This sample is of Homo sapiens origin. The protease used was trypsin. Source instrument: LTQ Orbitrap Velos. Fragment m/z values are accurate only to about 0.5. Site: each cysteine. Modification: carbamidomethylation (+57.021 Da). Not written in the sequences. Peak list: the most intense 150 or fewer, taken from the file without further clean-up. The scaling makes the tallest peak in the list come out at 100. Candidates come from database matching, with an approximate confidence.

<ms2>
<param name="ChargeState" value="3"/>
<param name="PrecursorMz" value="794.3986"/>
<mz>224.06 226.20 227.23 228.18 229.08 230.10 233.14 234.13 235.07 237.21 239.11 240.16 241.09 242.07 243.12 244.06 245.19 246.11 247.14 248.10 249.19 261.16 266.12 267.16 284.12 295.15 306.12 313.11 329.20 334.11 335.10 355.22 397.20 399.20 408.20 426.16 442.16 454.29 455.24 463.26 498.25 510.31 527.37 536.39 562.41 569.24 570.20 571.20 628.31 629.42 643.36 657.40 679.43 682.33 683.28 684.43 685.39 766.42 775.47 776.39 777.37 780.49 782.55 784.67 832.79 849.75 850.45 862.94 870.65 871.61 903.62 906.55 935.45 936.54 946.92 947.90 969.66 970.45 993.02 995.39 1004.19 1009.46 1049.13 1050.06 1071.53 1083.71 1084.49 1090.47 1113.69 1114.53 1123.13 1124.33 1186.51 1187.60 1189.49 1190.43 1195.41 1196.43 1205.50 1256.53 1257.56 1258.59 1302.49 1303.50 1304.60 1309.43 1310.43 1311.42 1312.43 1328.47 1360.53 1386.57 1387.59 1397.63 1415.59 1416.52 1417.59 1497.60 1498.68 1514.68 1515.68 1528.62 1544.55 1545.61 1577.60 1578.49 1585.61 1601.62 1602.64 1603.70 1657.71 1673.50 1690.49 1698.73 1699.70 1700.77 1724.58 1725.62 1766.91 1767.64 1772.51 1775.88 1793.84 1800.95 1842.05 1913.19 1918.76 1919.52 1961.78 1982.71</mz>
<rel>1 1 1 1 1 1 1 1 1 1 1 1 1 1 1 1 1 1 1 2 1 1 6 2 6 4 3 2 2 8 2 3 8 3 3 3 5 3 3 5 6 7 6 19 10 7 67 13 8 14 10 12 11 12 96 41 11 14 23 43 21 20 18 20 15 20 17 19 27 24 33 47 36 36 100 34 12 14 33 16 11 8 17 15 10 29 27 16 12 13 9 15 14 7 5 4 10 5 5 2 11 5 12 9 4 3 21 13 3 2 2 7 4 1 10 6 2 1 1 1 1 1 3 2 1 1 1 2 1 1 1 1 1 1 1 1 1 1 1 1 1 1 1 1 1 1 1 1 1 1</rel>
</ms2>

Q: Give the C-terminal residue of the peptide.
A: It is lysine (K).

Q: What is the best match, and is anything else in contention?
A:
1. R[Label:13C(6)15N(4)]CGADIPSQEADK[Label:13C(6)15N(2)]MFFLIEK[Label:13C(6)15N(2)], 99%

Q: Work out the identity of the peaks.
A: y2-H2O at 266.12 | y2 at 284.12 | y5 2+ at 329.20 | y3 at 397.20 | b4 at 455.24 | b9 2+ at 498.25 | y4 at 510.31 | y8 2+ at 536.39 | b5 at 570.20 | b5 iso1 at 571.20 | y10 2+ at 629.42 | y16 3+ at 643.36 | y5 at 657.40 | b6 at 683.28 | b6 iso1 at 684.43 | b14-H2O 2+ or b7 at 780.49 | y14 2+ at 849.75 | b15 2+ at 862.94 | y15 2+ at 906.55 | y7 at 935.45 | b17 2+ at 993.02 | b9 at 995.39 | y8 at 1071.53 | b19 2+ at 1114.53 | b10 at 1124.33 | y9 at 1186.51 | y9 iso1 at 1187.60 | b11 at 1195.41 | b11 iso1 at 1196.43 | y10 at 1257.56 | y10 iso1 at 1258.59 | b12 at 1310.43 | b12 iso1 at 1311.42 | y11 at 1386.57 | y11 iso1 at 1387.59